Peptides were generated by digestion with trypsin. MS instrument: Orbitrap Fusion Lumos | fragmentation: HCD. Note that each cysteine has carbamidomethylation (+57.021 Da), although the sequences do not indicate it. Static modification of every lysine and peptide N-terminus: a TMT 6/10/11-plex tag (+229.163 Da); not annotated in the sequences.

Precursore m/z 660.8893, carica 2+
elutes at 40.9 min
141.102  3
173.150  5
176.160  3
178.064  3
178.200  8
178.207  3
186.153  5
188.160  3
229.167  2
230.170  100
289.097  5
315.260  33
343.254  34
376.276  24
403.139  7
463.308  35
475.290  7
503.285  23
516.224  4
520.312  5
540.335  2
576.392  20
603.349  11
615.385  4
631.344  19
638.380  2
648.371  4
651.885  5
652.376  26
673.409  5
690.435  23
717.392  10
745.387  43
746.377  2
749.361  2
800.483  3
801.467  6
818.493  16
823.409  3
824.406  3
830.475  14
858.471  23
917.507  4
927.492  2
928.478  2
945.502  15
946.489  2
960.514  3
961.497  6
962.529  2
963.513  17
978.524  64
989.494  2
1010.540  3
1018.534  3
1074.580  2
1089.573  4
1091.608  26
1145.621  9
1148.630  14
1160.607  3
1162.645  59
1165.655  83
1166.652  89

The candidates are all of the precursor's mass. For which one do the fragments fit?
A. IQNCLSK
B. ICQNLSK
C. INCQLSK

Answer: B

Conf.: 0.99
Peak labels: 230.170 is whole tag | 289.097 is int. CQ | 315.260 is a1 | 343.254 is b1 | 376.276 is y1 | 403.139 is int. CQN | 463.308 is y2 | 475.290 is a2 | 503.285 is b2 | 516.224 is int. CQNL | 576.392 is y3 | 603.349 is a3 | 631.344 is b3 | 651.885 is precursor-H2O²⁺ | 652.376 is precursor-NH3²⁺ | 673.409 is y4-NH3 | 690.435 is y4 | 717.392 is a4 | 745.387 is b4 | 800.483 is y5-H2O | 801.467 is y5-NH3 | 818.493 is y5 | 830.475 is a5 | 858.471 is b5 | 917.507 is a6 | 927.492 is b6-H2O | 928.478 is b6-NH3 | 945.502 is b6 | 960.514 is y6-H2O | 961.497 is y6-NH3 | 978.524 is y6